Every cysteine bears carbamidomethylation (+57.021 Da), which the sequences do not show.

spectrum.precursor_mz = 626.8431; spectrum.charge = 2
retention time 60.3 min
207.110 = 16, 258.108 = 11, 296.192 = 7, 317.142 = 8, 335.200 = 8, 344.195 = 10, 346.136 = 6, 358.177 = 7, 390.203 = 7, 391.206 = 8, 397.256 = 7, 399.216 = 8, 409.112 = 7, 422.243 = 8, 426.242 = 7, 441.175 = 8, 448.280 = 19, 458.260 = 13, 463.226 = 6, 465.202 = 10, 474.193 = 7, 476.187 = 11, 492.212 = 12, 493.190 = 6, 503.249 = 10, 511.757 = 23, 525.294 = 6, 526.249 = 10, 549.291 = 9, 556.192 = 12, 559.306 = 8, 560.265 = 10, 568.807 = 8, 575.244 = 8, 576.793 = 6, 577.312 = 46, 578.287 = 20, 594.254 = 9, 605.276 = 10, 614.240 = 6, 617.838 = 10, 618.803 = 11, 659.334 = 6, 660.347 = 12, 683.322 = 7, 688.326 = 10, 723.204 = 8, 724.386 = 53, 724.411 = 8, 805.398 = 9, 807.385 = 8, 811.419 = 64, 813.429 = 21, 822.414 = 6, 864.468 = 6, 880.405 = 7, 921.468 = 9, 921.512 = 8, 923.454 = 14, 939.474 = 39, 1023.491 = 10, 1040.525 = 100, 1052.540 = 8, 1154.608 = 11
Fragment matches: 296.192 [b3-H2O] | 317.142 [internal TQS] | 390.203 [internal FEL] | 448.280 [y4] | 511.757 [y9-H2O 2+] | 559.306 [y5-H2O] | 577.312 [y5] | 617.838 [parent-H2O 2+] | 659.334 [b6-NH3] | 724.386 [y6] | 805.398 [b7] | 811.419 [y7] | 921.468 [y8-H2O] | 939.474 [y8] | 1023.491 [y9-NH3] | 1040.525 [y9]
Leading candidate: VLTQSFELTSK, 0.99
PTMs: none; Formula: C56H93N13O19; Calculated mass: 1251.6711 Da; Precursor error: +0.5 ppm; Protein: Uncharacterized protein C3C7.01c (SPAC3C7.01c, O14127); Position in protein: 142-152; Protein's organism: Schizosaccharomyces pombe

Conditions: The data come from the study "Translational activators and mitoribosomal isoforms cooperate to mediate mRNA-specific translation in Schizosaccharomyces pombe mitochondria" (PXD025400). This sample is of Schizosaccharomyces pombe 927 origin. The sample: material: mitochondria; extract: anti-cMyc immunoprecipitate. Protein digestion was performed with trypsin. Spectra were acquired on timsTOF Pro.